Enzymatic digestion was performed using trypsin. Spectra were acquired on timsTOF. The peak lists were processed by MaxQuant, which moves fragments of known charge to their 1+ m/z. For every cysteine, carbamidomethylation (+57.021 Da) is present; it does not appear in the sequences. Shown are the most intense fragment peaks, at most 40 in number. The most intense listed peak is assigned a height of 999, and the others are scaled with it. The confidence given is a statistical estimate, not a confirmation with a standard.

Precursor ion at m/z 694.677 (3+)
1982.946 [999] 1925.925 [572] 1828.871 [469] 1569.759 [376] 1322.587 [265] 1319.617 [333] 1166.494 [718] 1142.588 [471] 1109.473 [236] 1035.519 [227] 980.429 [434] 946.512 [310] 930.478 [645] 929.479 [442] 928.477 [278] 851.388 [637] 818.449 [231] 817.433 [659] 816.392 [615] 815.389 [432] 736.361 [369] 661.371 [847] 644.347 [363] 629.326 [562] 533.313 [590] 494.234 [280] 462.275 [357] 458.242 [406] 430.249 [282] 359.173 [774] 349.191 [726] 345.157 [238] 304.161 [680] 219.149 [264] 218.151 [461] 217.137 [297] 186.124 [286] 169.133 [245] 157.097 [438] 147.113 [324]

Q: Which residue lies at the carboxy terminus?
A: Lysine [K].

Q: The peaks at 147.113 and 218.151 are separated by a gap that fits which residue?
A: They sit 71.038 apart, and that matches alanine (A) (residue mass 71.037).

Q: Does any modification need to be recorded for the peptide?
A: Modifications to report: none.

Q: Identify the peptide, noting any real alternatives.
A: VGPSATHLEDEEGVQALMAK (secure, 99%)

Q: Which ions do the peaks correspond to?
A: 147.113 is y1 | 218.151 is y2 | 349.191 is y3 | 462.275 is y4 | 533.313 is y5 | 661.371 is y6 | 946.512 is y9 | 1319.617 is y12 | 1569.759 is y14 | 1828.871 is y17 | 1925.925 is y18 | 1982.946 is y19 | 157.097 is b2 | 1322.587 is b13 | 644.347 is y6-NH3 | 929.479 is y9-NH3 | 494.234 is int(PSATH)

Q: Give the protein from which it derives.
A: Protein disulfide-isomerase A2 (Pdia2, D3Z6P0), residues 154 to 173.

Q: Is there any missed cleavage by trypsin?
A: Zero.

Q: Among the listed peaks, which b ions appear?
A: b2 and b13.